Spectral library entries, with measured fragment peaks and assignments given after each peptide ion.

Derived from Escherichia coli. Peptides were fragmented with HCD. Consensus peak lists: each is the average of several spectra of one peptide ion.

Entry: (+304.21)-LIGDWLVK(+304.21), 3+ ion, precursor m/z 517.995
110.07 7 | 129.10 7 | 130.07 39 |
132.08 11 | 139.09 6 | 141.10 7 |
143.10 10 | 145.10 12 | 145.11 7 |
147.11 12 | 149.12 6 | 153.11 7 |
159.09 100 [imm W] | 166.10 10 | 167.06 8 |
185.17 6 | 187.09 9 | 201.18 36 |
203.19 6 | 205.19 10 | 215.12 8 |
219.20 33 | 221.20 7 | 223.20 9 |
233.13 6 | 259.10 11 | 299.06 19 |
305.21 19 [intact tag] | 390.30 7 [a1] | 404.28 9 |
418.30 55 [b1] | 433.27 6 | 451.32 74 [y1] |
531.38 20 [b2] | 550.39 46 [y2] | 588.41 6 [b3] |
663.47 8 [y3] | 703.43 70 [b4] | 861.52 9 [a5] |
889.52 20 [b5]
Conf.: confident, 99%

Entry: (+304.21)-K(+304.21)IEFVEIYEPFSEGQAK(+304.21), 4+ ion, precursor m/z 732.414
101.07 7 [imm Q] | 102.06 18 [imm E] | 110.07 6 |
136.08 42 [imm Y] | 143.10 8 | 145.10 7 |
145.11 6 | 147.11 8 | 149.12 6 |
159.09 7 | 186.09 9 [int GQ] | 189.09 7 [int SE-CO] |
201.18 25 | 203.18 9 | 205.19 8 |
217.08 12 [int SE] | 217.13 26 [int PF-CO] | 219.19 25 |
221.19 7 | 223.20 8 | 245.13 13 [int PF] |
293.11 7 [int YE] | 305.21 10 [intact tag] | 314.15 12 [int PFS-H2O] |
332.16 8 [int PFS] | 369.26 7 [b1²⁺] | 425.80 6 [b2²⁺] |
451.32 40 [y1] | 490.32 17 [b3²⁺] | 522.35 32 [y2] |
563.86 20 [b4²⁺] | 613.39 23 [b5²⁺] | 663.92 8 |
677.41 11 | 677.91 100 [b6²⁺] | 707.44 17 [y4] |
734.46 46 [b7²⁺] | 815.99 13 [b8²⁺] | 880.51 23 [b9²⁺] |
923.51 10 [y6]
Conf.: confident, 99%

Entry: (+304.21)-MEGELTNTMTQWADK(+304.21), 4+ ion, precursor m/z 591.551
101.07 17 [imm Q] | 102.06 27 [imm E] | 104.05 21 [imm M] |
130.07 51 | 132.08 13 | 136.08 7 |
141.10 9 | 143.11 6 | 145.10 19 |
147.11 11 | 153.11 11 | 157.10 7 |
159.09 100 [imm W] | 162.09 7 | 163.10 19 |
166.10 33 | 175.12 8 | 187.07 10 [int EG] |
187.09 7 | 201.18 33 | 205.19 10 |
216.10 16 [int TN] | 219.19 37 | 223.20 8 |
230.11 9 [int TQ] | 259.09 14 | 305.21 22 [intact tag] |
326.17 9 | 436.25 29 [b1] | 451.32 50 [y1] |
508.34 11 | 565.29 13 [b2] | 566.35 45 [y2] |
581.79 7 | 622.31 15 [b3] | 637.38 29 [y3] |
723.36 9 [a4] | 751.36 50 [b4] | 823.46 14 [y4] |
864.44 13 [b5]
Conf.: confident, 99%

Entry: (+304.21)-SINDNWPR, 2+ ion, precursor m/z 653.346
110.07 61 | 134.09 21 | 139.09 18 |
141.09 18 | 143.10 28 | 145.10 28 |
145.11 19 | 147.11 26 | 149.12 18 |
158.08 15 | 158.09 18 [y1-NH3] | 159.09 30 [imm W] |
160.09 34 | 161.11 24 | 162.10 26 |
163.10 49 | 163.11 22 | 165.12 26 |
166.10 100 | 175.12 71 [y1] | 201.18 84 |
203.18 26 | 205.19 29 | 219.19 51 |
221.20 17 | 223.20 17 | 255.15 37 [y2-NH3] |
272.17 22 [y2] | 305.21 24 [intact tag] | 323.22 26 |
374.23 20 | 392.24 32 [b1] | 416.26 51 |
451.32 23 | 572.30 58 [y4] | 734.40 19 [b4] |
848.44 18 [b5] | 1001.48 65 | 1002.56 55 |
1163.59 14
Conf.: confident, 99%

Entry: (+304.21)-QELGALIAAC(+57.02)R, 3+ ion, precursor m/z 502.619
101.07 30 [imm Q] | 102.06 34 [imm E] | 110.07 91 |
136.08 23 | 141.09 20 | 141.10 24 |
143.10 29 | 145.10 32 | 147.11 26 |
149.12 20 | 153.11 81 | 157.10 23 |
160.12 69 | 163.10 40 | 163.11 20 |
165.12 26 | 166.10 94 | 167.06 47 |
175.12 100 [y1] | 201.18 69 | 203.18 25 |
205.19 26 | 219.20 65 | 259.10 30 |
299.06 67 | 305.21 42 [intact tag] | 323.22 39 |
344.98 20 | 385.26 43 | 406.19 25 [y3] |
418.30 53 | 420.24 20 | 433.27 47 [b1] |
440.28 22 | 451.32 56 | 477.23 68 [y4] |
562.31 43 [b2] | 590.31 46 [y5] | 732.43 31 [b4] |
803.46 36 [b5]
Conf.: confident, 99%